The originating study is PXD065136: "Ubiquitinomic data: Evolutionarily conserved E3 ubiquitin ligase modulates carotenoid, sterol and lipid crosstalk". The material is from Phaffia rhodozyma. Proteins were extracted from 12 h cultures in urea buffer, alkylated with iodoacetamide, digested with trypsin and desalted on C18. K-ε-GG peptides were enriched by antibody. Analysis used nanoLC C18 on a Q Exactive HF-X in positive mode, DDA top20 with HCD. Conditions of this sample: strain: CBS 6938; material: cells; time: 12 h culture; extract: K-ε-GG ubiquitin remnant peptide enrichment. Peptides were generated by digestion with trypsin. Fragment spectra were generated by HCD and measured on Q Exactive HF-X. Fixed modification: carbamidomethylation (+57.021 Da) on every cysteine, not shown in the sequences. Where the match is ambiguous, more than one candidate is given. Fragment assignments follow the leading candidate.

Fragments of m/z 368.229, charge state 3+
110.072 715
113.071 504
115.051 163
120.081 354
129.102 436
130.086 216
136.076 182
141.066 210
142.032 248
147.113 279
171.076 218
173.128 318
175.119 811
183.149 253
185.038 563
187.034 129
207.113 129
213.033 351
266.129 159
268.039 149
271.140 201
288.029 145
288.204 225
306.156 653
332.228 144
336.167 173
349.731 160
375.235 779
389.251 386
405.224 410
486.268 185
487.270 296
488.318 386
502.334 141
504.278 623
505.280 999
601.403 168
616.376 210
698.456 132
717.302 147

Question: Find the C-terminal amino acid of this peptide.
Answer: K = lysine.

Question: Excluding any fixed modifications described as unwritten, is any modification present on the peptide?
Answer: Yes. On the peptide: a diglycine remnant of ubiquitin on K8.

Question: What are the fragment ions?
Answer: 147.113 (y1 +K), 389.251 (y2 +K[GG]), 488.318 (y3 +V), 601.403 (y4 +I), 698.456 (y5 +P), 349.731 (y5^2), 306.156 (b3 +PAH), 405.224 (b4 +V), 129.102 (y1-H2O), 130.086 (y1-NH3), 110.072 (Imm-H)

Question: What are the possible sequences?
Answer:
1. PAHVPIVK[GG]K [near certain, 99%]

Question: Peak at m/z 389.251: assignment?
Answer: Ion y2 is the peak at m/z 389.251: the last 2 residues (KK), charge 1+.

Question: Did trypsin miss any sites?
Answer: The peptide contains none.